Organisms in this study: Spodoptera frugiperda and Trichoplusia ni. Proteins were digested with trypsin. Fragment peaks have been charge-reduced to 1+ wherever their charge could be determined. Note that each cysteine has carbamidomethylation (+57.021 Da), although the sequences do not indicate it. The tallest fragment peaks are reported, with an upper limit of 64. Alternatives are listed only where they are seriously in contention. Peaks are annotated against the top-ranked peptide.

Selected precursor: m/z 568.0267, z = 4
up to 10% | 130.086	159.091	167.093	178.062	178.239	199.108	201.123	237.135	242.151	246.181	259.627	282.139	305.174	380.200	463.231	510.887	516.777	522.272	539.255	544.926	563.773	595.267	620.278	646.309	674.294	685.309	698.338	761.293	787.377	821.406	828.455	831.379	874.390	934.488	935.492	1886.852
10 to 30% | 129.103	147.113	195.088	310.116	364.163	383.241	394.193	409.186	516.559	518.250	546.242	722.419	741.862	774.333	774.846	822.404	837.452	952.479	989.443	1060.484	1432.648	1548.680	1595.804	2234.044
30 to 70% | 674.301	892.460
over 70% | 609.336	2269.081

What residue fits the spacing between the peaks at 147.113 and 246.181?
The spacing of 99.068 matches valine (V), whose residue mass is 99.068.

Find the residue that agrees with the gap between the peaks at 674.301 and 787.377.
The gap amounts to 113.076; the matching residue is leucine or isoleucine (L/I) at residue mass 113.084.

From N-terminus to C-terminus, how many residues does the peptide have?
Residue count: 20.

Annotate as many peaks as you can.
147.113 = y1; 246.181 = y2; 383.241 = y3; 609.336 = y5; 305.174 = y5^2+; 722.419 = y6; 837.452 = y7; 952.479 = y8; 698.338 = y12^2+; 741.862 = y13^2+; 1595.804 = y14; 195.088 = b2; 310.116 = b3; 409.186 = b4; 546.242 = b5; 674.301 = b6; 787.377 = b7; 394.193 = b7^2+; 989.443 = b9; 1060.484 = b10; 595.267 = b11^2+; 1432.648 = b13; 774.333 = b14^2+; 516.559 = b14^3+; 1886.852 = b17; 129.103 = y1-18; 130.086 = y1-17; 167.093 = a2; 518.250 = a5; 646.309 = a6; 563.773 = precursor-17^4+; 2269.081 = precursor; 201.123 = internal LS; 237.135 = internal VH; 242.151 = internal QL; 364.163 = internal PEH; 463.231 = internal PEHV

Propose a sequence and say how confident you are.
{"GHDVHQLSDAEKDDIPEHVK": "99%"}

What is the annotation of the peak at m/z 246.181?
The ion y2 gives the peak at m/z 246.181; it corresponds to the last 2 residues (VK), charge 1+.

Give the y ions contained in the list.
y1, y2, y3, y5, y6, y7, y8, y12, y13 and y14.